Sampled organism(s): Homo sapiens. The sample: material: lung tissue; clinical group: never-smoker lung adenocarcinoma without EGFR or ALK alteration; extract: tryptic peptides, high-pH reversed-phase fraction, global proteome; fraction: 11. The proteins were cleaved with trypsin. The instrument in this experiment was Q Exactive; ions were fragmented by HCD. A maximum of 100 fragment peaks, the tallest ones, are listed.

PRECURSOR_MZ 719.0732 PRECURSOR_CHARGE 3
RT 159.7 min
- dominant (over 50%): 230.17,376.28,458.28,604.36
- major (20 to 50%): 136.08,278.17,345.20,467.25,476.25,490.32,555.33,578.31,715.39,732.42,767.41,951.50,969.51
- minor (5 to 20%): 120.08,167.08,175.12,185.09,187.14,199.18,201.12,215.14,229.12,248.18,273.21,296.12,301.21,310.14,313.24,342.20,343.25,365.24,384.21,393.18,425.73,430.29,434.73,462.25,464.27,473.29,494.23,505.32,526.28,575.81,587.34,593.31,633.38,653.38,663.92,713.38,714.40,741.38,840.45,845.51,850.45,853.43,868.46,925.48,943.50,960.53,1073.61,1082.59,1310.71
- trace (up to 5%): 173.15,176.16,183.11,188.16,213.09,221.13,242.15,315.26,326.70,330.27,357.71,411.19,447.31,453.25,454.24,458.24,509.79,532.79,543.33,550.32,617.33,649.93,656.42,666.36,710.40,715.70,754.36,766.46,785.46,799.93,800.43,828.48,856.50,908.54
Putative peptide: (tmt)-DLPPDTTLLDLQNNK(tmt)
Probability: 99%
Elemental formula: C89[13C]8H161N21[15N]2O31 | Monoisotopic mass: 2154.1938 Da | Intensity explained: 58% | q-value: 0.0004 | Order taken from the database: P4-D5
Fragment matches: 185.09 -> internal-PD-CO, 187.14 -> internal-TL-CO, 201.12 -> internal-LD-CO, 213.09 -> internal-PD, 215.14 -> internal-TL, 229.12 -> internal-LD, 230.17 -> cleaved tag, 242.15 -> internal-LQ, 310.14 -> internal-PPD, 342.20 -> internal-LLD, 345.20 -> b1, 376.28 -> y1, 411.19 -> internal-PPDT, 430.29 -> a2, 458.28 -> b2, 473.29 -> y2-NH3, 490.32 -> y2, 555.33 -> b3, 587.34 -> y3-NH3, 604.36 -> y3, 715.39 -> y4-NH3, 732.42 -> y4, 767.41 -> b5, 828.48 -> y5-NH3, 845.51 -> y5, 850.45 -> b6-H2O, 868.46 -> b6, 943.50 -> y6-NH3, 951.50 -> b7-H2O, 960.53 -> y6, 969.51 -> b7, 1073.61 -> y7, 1082.59 -> b8, 1310.71 -> b10